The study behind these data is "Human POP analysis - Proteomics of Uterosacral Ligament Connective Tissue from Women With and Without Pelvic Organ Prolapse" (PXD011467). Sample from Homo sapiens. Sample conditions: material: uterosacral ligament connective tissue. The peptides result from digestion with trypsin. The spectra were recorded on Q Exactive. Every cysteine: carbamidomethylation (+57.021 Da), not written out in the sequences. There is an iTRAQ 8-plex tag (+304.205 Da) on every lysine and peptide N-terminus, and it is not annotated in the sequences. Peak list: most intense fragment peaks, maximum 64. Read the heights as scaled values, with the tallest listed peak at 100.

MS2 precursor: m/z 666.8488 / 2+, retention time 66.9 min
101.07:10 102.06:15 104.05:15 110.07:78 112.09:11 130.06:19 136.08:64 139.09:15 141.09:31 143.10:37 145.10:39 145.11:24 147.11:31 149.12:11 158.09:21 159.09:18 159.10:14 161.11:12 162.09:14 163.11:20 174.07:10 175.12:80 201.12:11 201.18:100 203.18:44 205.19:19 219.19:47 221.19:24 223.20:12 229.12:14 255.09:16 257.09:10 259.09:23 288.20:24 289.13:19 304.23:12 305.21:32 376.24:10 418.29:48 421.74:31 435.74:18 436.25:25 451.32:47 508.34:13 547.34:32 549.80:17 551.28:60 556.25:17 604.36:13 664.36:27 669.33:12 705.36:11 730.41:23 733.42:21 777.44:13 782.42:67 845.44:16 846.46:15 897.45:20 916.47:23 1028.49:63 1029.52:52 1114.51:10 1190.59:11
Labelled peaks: y1 (175.12), y4 (556.25), y5 (669.33), y6 (782.42), y7 (897.45), b1 (436.25), b2 (551.28), b3 (664.36), b4 (777.44), y1-NH3 (158.09), y2-NH3 (289.13), b5-H2O (846.46), imm(M) (104.05), imm(R-NH3) (112.09), imm(Y) (136.08), tag ion (305.21)
Rank 1: MDILSYMR
How sure: confident
Lower-ranked matches: n/a
Mass error: -4.0 ppm
Matched intensity: 29%
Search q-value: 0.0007
Species: Homo sapiens
Measured neutral mass: 1331.683 Da